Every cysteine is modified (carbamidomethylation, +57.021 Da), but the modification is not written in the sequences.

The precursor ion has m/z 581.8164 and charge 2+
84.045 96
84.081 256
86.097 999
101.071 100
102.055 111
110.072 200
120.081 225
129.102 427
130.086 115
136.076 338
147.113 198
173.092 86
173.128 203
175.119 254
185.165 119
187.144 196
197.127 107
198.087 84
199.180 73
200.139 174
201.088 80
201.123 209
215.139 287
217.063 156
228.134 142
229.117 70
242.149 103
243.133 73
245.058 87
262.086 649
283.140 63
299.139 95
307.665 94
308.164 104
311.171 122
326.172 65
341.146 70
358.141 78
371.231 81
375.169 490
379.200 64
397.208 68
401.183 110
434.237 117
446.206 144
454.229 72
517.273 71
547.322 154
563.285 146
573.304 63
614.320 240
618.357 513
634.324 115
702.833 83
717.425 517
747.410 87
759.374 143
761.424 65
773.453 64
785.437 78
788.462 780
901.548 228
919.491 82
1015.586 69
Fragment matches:
175.12  y_1 +R
434.24  y_4 +TAS
547.32  y_5 +L
618.36  y_6 +A
717.43  y_7 +V
788.46  y_8 +A
901.55  y_9 +L
1015.59  y_10 +N
262.09  b_2 +M[Oxidation]N
375.17  b_3 +L
446.21  b_4 +A
198.09  b_2-CH4SO
245.06  b_2-NH3
311.17  b_3-CH4SO
358.14  b_3-NH3
573.30  p-NH3++
173.09  int TA
187.14  int LT-CO
197.13  int LT-H2O
200.14  int NL-CO
215.14  int LT
228.13  int NL
242.15  int AVA
86.10  imm(L/I)
Peptide matches:
#1 M[Oxidation]NLAVALTASR	very high, 99%
Modifications: oxidation on M1
Error: +0.6 ppm
Intensity explained: 56%
Bond coverage: 8 of 10
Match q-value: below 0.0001
Observed mass: 1161.618 Da

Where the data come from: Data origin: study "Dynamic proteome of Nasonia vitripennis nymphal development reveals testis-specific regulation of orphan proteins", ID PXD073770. Taxon: Nasonia vitripennis. The digestion used trypsin. Spectrometer: Q Exactive HF.